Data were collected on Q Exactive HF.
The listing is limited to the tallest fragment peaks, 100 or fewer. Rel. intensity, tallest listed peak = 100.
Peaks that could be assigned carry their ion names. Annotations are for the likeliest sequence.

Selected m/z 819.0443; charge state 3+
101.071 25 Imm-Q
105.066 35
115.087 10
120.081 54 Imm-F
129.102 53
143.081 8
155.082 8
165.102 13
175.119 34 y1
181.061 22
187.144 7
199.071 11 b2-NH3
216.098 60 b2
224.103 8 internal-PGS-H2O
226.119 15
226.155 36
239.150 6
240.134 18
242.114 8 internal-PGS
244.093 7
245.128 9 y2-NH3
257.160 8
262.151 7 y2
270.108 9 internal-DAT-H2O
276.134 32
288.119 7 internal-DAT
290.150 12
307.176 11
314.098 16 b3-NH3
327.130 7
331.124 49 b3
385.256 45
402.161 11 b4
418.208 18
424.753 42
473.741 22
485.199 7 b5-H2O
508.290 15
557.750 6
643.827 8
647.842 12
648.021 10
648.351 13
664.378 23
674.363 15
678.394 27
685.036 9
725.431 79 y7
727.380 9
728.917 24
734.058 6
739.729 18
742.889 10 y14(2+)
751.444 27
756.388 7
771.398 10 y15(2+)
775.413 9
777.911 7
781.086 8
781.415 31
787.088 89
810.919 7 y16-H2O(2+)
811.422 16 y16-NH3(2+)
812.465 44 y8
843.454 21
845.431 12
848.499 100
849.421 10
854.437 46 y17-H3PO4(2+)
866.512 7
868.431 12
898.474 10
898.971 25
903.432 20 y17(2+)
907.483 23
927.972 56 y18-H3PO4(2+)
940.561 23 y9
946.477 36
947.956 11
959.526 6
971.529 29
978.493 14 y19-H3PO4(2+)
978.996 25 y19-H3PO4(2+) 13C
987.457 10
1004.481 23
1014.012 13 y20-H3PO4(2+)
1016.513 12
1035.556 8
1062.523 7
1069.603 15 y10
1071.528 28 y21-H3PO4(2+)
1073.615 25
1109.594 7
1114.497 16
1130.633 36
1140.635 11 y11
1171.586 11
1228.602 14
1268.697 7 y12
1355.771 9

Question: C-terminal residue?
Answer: Arginine, i.e. R.

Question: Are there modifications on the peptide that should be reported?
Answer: Yes; phosphorylation on S7.

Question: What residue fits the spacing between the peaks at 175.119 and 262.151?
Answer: The gap comes to 87.032. The residue that fits is serine (S), residue mass 87.032.

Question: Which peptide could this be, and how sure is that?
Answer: SQDATFS(ph)PGSEQAEKSPGPIVSR (high) / SQDATFSPGS(ph)EQAEKSPGPIVSR (very low)
The site of the modification is ambiguous.

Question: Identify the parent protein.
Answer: Zinc finger C3HC-type protein 1 (ZC3HC1, Q86WB0), residues 329 to 351.